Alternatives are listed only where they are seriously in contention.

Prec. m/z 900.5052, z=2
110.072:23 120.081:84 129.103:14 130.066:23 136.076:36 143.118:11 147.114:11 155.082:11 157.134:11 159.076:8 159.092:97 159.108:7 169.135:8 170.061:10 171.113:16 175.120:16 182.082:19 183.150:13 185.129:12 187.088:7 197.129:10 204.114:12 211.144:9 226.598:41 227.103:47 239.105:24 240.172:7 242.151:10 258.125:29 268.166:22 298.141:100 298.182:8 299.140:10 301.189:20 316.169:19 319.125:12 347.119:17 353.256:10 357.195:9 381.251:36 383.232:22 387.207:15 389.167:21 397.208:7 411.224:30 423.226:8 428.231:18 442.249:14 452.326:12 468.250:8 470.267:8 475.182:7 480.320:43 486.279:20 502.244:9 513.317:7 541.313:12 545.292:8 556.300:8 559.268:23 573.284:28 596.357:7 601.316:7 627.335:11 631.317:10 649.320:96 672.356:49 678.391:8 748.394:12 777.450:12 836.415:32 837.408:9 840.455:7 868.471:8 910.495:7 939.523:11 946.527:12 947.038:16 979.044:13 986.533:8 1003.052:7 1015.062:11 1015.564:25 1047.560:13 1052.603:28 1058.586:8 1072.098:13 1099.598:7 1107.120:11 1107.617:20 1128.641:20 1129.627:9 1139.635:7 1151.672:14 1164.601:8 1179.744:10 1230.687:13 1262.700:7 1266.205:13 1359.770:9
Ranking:
* WAMLAVPGILVPEALGY (90%)
Formula: C87H134N18O21S
Monoisotopic mass: 1798.9692 Da
Bond coverage: 11 of 16
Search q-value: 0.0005
Protein's organism: Arabidopsis thaliana
Termini: one end was not made by the enzyme
Order not shown by the fragments: W1-A2, P7-I9, P12-E13, A14-L15
Marked peaks: 298.141 int. PEA | 159.092 imm. W | 649.320 y6 | 672.356 b6 | 480.320 int. PGILV | 381.251 int. LAVP | 136.076 imm. Y | 411.224 int. PEAL | 258.125 b2 | 573.284 b5 | 1052.603 b10 | 239.105 y2 | 268.166 int. AVP | 389.167 b3 | 1128.641 y11 | 316.169 int. AML | 182.082 y1 | 387.207 int. AMLA | 1151.672 b11 | 748.394 y7 | 939.523 b9 | 242.151 int. ALG | 631.317 y6-H2O | 1359.770 b13-H2O | 502.244 b4 | 423.226 y4 | 468.250 int. PEALG | 545.292 a5 | 397.208 int. VPEA

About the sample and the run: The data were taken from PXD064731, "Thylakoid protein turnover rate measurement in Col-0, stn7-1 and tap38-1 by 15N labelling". The sample originates from Arabidopsis thaliana. Conditions of this sample: strain: Col-0; genotype: wild type; treatment: 15N metabolic labelling. Protease: trypsin. Instrument: Orbitrap Exploris 240 (fragmentation by HCD).